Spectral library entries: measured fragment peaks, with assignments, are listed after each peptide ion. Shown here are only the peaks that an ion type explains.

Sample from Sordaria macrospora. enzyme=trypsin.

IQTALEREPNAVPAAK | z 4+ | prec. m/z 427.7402
129.102	18 <y1-H2O+>
130.086	4 <y1-NH3+>
141.102	8 <internal-PA-CO>
145.097	2 <y3++>
147.113	12 <y1+>
169.097	21 <internal-PA>
173.091	3 <internal-TA>
200.139	6 <y2-H2O+>
201.124	2 <y2-NH3+>
212.102	6 <internal-PN>
218.150	26 <y2+>
225.122	8 <b2-NH3+>
240.134	17 <internal-PAA>
242.150	23 <b2+>
283.139	3 <internal-PNA>
289.187	14 <y3+>
325.185	2 <b3-H2O+>
343.197	5 <b3+>
368.228	3 <y4-H2O+>
386.239	100 <y4+>
396.225	4 <b4-H2O+>
414.234	4 <b4+>
471.258	2 <b8++>
497.245	4 <internal-REPN>
567.797	4 <b10-H2O++>
568.284	4 <b10-NH3++>
591.316	1 <y11++>
603.312	2 <b11-H2O++>
612.324	2 <b11++>
941.505	6 <b8+>
1152.594	9 <b10+>
ID confidence: firm